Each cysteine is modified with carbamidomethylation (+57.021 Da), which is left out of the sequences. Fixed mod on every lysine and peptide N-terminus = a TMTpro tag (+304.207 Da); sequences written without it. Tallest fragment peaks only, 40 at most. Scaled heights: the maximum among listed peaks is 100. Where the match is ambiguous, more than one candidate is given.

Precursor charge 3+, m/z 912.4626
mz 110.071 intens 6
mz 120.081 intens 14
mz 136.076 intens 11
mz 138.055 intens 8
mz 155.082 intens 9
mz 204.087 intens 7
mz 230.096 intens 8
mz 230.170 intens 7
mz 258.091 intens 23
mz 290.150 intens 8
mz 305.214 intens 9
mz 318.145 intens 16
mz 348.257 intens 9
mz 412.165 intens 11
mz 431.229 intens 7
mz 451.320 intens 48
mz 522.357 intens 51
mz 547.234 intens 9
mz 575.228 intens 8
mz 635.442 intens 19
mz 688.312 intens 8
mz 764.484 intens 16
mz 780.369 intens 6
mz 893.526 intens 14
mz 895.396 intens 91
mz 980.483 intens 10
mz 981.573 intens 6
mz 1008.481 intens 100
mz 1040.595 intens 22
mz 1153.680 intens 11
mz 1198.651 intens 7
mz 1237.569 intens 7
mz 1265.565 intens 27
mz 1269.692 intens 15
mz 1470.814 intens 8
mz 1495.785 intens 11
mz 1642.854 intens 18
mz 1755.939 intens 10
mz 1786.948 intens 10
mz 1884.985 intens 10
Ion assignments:
m/z 451.320: y1
m/z 522.357: y2
m/z 635.442: y3
m/z 764.484: y4
m/z 893.526: y5
m/z 1040.595: y6
m/z 1153.680: y7
m/z 1470.814: y10
m/z 780.369: b5
m/z 895.396: b6
m/z 1008.481: b7
m/z 1265.565: b9
m/z 980.483: a7
m/z 1237.569: a9
m/z 155.082: internal PG
m/z 230.096: internal PC-CO
m/z 258.091: internal PC
m/z 318.145: internal PGY
m/z 412.165: internal PCPG
m/z 431.229: internal PGYL
m/z 575.228: internal PCPGY
m/z 688.312: internal PCPGYL
m/z 120.081: imm F
m/z 136.076: imm Y
m/z 305.214: cleaved tag
Candidates, best first:
1) GTSDDDIPCPGYLFEEIAK: confident, 99%
Modifications: only the fixed ones | Formula: C109[13C]14H189N23[15N]4O40S | Precursor error: +0.1 ppm | Cleavages seen: 11 of 18 | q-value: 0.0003 | Protein match: AP-4 complex accessory subunit Tepsin (Tepsin, G3V8Y7) | Residues: 23-41 | Protein's organism: Rattus norvegicus | Stretches of unproven order: G1-D5, P8-C9, P10-Y12

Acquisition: organism=Rattus norvegicus. Experimental condition: material: hippocampus; time: young adult (8 weeks old at start); tmt mix: ethanol gavage and water gavage rats; fraction: 18. The digestion used trypsin. For these measurements the instrument was Q Exactive HF.